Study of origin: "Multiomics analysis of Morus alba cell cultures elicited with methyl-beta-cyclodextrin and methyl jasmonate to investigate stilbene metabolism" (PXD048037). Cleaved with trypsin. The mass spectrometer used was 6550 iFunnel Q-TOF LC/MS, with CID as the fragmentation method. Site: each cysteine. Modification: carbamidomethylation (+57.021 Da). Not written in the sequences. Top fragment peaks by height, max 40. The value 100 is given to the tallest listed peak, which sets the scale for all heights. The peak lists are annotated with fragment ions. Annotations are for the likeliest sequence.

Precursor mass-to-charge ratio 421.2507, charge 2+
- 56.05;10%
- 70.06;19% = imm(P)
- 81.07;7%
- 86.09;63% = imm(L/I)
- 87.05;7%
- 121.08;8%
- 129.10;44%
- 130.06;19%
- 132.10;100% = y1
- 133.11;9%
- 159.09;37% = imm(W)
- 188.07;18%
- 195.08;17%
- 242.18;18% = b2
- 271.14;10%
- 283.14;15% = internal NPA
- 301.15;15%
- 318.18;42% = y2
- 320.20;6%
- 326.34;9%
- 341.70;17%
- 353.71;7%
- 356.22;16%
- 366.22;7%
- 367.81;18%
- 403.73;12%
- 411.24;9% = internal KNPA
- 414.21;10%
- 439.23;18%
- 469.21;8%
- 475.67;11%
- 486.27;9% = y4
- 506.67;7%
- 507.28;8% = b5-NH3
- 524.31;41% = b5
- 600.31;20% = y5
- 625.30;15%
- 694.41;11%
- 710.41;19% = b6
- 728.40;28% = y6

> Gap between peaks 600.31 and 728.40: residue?
Peak-to-peak difference 128.09; matches lysine (K), residue mass 128.09.

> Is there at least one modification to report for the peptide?
No, nothing to report.

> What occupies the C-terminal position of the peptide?
Leucine or isoleucine, i.e. L/I.

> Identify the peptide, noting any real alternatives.
LKNPAWL [98%]

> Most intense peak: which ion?
The peak at m/z 132.10 is the ion y1, which here means the last residue (L), charge 1+.

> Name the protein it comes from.
aldehyde dehydrogenase (NAD(+)) (L484_014994, W9RMT5, Morus notabilis), residues 540 to 546 (shared; other genes: 1).